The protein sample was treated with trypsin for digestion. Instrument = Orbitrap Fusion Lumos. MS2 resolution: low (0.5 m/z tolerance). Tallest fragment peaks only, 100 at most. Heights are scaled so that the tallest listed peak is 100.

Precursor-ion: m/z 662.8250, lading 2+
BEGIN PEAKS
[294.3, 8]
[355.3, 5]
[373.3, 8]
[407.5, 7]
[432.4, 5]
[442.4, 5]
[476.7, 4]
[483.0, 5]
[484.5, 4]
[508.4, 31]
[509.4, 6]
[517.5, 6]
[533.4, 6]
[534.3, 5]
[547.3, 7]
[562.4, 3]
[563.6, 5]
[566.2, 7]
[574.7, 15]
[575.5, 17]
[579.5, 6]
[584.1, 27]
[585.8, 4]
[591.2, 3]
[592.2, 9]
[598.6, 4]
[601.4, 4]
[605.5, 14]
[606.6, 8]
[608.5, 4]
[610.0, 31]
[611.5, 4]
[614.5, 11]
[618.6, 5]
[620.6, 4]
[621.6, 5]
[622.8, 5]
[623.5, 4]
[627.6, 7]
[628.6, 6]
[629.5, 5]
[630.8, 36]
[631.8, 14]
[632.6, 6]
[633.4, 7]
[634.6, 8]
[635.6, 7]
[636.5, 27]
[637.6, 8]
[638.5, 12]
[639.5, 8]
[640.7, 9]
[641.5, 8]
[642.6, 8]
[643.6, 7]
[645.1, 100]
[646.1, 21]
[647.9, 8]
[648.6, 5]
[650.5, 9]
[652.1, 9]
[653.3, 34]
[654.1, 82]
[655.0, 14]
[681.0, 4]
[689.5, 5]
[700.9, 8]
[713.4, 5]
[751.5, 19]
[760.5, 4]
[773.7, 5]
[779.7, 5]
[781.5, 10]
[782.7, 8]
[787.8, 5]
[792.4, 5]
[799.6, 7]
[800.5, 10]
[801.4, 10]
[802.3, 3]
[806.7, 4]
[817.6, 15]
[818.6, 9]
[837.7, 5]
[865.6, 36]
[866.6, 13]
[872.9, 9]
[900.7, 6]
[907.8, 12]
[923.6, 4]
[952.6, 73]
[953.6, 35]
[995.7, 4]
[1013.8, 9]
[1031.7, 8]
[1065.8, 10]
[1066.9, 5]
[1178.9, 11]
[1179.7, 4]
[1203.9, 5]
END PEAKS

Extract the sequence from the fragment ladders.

The precursor's neutral mass is 1323.635 Da, given m/z 662.8250 and charge 2+.

y ions, from the C-terminus, starting at water plus a proton (19.018):
y2 294.3: +275.3 = a gap consistent with F + K/Q, or K/Q + M(+15.99)
y3 407.5: +113.2 = L/I
y4 508.4: +100.9 = T
y5 579.5: +71.1 = A
y6 636.5: +57.0 = G
y7 751.5: +115.0 = D
y8 865.6: +114.1 = N
y9 952.6: +87.0 = S
y10 1065.8: +113.2 = L/I
MH+ minus the last y ion: 258.8 = a gap consistent with C + R, or K/Q + M

The b series goes from the N-terminus, and its starting value is a proton (1.007):
b 689.5: +688.5 = unidentified residues
b 817.6: +128.1 = a gap consistent with K/Q, or A + G
b 1031.7: +214.1 = a gap consistent with D + V, or L/I + T
b 1178.9: +147.2 = a mass that would fit F, or M(+15.99)
(MH+ - H2O) less the final b ion: 127.7 = K/Q

That gives [258.8 Da]LSNDGATL[147.2 Da](K/Q); these steps do not settle the rest. L = Leu or Ile.

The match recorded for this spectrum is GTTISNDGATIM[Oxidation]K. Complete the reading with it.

The gap of 258.8 is GTT, calculated 259.117.
The gap of 147.2 is M[Oxidation], calculated 147.035.
Total: 1323.634 Da calculated, 1323.635 Da from the precursor.

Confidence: confident
Fragment assignments: y2 = 294.3, b4-H2O = 355.3, y3 = 407.5, a5 = 432.4, b5-H2O = 442.4, y4 = 508.4, y4 M+1 = 509.4, y5 = 579.5, y11²⁺ = 584.1, y6-H2O = 618.6, y12²⁺ = 634.6, y6 = 636.5, y6 M+1 = 637.6, precursor-H2O²⁺ = 654.1, b7 = 689.5, y7 = 751.5, b9-H2O = 799.6, b9-NH3 = 800.5, b9 = 817.6, b9 M+1 = 818.6, y8 = 865.6, y8 M+1 = 866.6, b10-H2O = 900.7, y9 = 952.6, y9 M+1 = 953.6, b11 = 1031.7, y10 = 1065.8, y10 M+1 = 1066.9, b12 = 1178.9, b12 M+1 = 1179.7